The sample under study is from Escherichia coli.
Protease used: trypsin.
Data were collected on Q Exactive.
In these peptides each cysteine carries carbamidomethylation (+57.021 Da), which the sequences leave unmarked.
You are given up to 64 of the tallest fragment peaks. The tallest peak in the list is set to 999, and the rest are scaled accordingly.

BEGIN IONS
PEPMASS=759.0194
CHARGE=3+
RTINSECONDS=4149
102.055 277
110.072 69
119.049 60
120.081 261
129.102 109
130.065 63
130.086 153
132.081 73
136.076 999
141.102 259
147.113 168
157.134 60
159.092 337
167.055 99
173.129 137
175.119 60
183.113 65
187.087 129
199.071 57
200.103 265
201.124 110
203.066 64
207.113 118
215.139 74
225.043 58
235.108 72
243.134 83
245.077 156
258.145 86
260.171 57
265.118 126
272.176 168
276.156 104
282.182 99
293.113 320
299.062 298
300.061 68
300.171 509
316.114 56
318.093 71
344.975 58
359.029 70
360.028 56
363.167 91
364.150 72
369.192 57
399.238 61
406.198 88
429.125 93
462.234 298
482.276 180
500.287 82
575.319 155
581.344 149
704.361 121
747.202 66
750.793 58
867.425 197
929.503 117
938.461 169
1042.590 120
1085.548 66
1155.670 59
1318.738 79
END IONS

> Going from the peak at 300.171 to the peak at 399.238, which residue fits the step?
The separation is 99.067, consistent with valine (V) at residue mass 99.068.

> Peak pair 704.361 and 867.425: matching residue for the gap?
Measured gap 163.064 versus residue mass 163.063: a match to tyrosine (Y).

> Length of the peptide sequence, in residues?
A total of 18 residues.

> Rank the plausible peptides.
1. LWVTVYESDDEAYEIWEK: confident

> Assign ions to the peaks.
imm. E 102.055, y1-H2O 129.102, y1-NH3 130.086, imm. Y 136.076, y1 147.113, imm. W 159.092, internal VT-CO 173.129, internal VT-H2O 183.113, internal VT 201.124, internal SD 203.066, internal AY-CO 207.113, internal EI-CO 215.139, internal AY 235.108, internal EI 243.134, internal DE 245.077, y2-H2O 258.145, internal YE-CO 265.118, a2 272.176, y2 276.156, internal YE 293.113, b2 300.171, internal DEA 316.114, internal SDD 318.093, internal EAY 364.150, b3 399.238, internal YEI 406.198, y3 462.234, b4-H2O 482.276, b4 500.287, y4 575.319, b5-H2O 581.344, y5 704.361, y6 867.425, y7 938.461

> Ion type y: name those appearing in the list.
y1, y2, y3, y4, y5, y6 and y7.